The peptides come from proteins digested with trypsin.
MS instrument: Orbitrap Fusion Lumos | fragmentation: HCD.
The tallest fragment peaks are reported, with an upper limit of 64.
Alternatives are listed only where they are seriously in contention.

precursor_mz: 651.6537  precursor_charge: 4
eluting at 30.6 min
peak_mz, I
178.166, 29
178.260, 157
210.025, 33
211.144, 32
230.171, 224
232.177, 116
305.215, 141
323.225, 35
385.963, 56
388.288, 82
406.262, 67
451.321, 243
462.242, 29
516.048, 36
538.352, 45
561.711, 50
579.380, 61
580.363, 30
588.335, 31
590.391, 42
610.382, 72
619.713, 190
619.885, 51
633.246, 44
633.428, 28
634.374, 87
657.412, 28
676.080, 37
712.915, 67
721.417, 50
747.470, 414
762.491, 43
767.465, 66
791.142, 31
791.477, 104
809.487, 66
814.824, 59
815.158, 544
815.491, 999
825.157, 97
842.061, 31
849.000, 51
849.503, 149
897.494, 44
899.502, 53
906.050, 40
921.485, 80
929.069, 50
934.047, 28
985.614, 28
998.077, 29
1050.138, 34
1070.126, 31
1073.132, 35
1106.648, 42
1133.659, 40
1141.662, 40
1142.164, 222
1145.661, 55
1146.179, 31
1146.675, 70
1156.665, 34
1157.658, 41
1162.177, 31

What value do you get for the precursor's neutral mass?
M = (m/z − 1.00728) × 4 = 2602.586 Da.

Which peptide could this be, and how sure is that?
  [+304.2071]-TVESAEAK[+304.2071]K[+304.2071]PAQK[+304.2071]: 0.99

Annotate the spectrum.
| m/z | ion |
|---|---|
| 305.22 | cleaved tag |
| 406.26 | b1 |
| 451.32 | y1 |
| 561.71 | y7+++ |
| 579.38 | y2 |
| 590.39 | y5++ |
| 619.71 | b9+++ |
| 634.37 | b3 |
| 657.41 | y10+++ |
| 712.92 | b8++ |
| 747.47 | y4 |
| 842.06 | y7++ |
| 921.49 | b6 |
| 929.07 | b9++ |
| 985.61 | y10++ |
| 1050.14 | y11++ |